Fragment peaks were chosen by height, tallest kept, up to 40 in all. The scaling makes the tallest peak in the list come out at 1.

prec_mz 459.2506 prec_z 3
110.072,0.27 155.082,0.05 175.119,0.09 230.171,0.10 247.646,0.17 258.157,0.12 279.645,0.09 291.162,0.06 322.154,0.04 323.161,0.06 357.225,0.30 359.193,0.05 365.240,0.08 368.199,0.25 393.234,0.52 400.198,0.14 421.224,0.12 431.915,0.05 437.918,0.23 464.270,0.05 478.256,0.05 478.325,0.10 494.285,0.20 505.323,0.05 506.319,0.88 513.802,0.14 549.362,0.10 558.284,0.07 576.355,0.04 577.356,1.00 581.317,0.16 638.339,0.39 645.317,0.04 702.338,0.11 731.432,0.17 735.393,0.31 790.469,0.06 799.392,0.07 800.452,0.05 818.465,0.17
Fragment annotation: 577.36 is b3 | 506.32 is b2 | 393.23 is b1 | 638.34 is y6-CH4SO | 735.39 is y7-CH4SO | 357.23 is y3-CH4SO | 110.07 is immonium H | 368.20 is y7-CH4SO²⁺ | 437.92 is p-CH4SO³⁺ | 494.29 is y4-CH4SO | 247.65 is y4-CH4SO²⁺ | 818.47 is b6 | 731.43 is b5 | 581.32 is y5-CH4SO | 400.20 is y7²⁺ | 421.22 is y3 | 258.16 is y2-CH4SO | 702.34 is y6 | 549.36 is a3 | 478.33 is a2 | 230.17 is tag ion | 175.12 is y1 | 279.65 is y4²⁺ | 365.24 is a1 | 799.39 is y7 | 558.28 is y4 | 790.47 is a6 | 291.16 is y5-CH4SO²⁺ | 323.16 is y5²⁺ | 800.45 is b6-H2O | 155.08 is PG internal | 322.15 is y2 | 645.32 is y5
ID: (tmt)-YLAPGSHVM(ox)R (prob. 99%)
Mods: a TMT 6/10/11-plex tag on the N-terminus and oxidation on M9
Formula: C58[13C]4H99N16[15N]O16S
Calculated mass: 1374.7281 Da
Mass error: +1.4 ppm
Share of listed intensity explained: 94%
Backbone bonds with an ion: 9 of 9
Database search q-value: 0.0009

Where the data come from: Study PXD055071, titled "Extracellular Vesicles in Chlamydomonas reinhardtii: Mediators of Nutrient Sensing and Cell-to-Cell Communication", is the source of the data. Sample species: Chlamydomonas reinhardtii. Conditions of this sample: material: extracellular vesicles from culture medium. The peptides result from digestion with trypsin. Fragmentation was carried out by HCD, with Orbitrap Fusion as the instrument.